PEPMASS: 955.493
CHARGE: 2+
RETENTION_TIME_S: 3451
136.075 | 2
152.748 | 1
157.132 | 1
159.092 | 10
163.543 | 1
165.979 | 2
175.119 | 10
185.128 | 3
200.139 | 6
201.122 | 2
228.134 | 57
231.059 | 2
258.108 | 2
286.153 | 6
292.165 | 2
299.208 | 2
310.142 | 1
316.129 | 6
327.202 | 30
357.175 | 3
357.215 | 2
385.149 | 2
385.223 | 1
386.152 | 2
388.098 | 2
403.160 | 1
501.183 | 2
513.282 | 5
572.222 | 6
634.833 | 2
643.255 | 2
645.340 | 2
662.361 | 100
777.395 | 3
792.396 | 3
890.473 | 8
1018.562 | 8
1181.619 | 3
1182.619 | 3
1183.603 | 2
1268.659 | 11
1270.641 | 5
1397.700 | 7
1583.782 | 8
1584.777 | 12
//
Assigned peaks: 136.075: imm. Y | 159.092: imm. W | 175.119: y_1+ | 200.139: a_2+ | 228.134: b_2+ | 286.153: y_2-NH3+ | 292.165: YK internal | 299.208: a_3+ | 316.129: WE internal | 327.202: b_3+ | 357.215: KLD internal | 385.149: WES-H2O internal | 385.223: y_3-NH3+ | 403.160: WES internal | 513.282: b_4+ | 634.833: y_10++ | 645.340: y_5-NH3+ | 662.361: y_5+ | 777.395: y_6+ | 792.396: y_12++ | 890.473: y_7+ | 1018.562: y_8+ | 1181.619: y_9+ | 1182.619: y_9+ isotope | 1268.659: y_10+ | 1397.700: y_11+ | 1583.782: y_12+ | 1584.777: y_12+ isotope
First choice: [+43.0058]-ALVWESYKLDPYVQR 99%
Mods: carbamylation on the N-terminus
Chemical formula: C89H132N22O25
Calculated monoisotopic mass: 1908.9734 Da
Taxon: Homo sapiens
Measured neutral mass: 1908.971 Da
Order taken from the database: A1-L2, P11-Q14

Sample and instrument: Organism of origin: Homo sapiens. Recorded for this sample: material: lung tissue; clinical group: lung squamous cell carcinoma tumor; method: label-free LC-MS/MS, Q Exactive, basic reversed-phase fractionation; fraction: bRPLC fraction 06. The fragments were produced by HCD.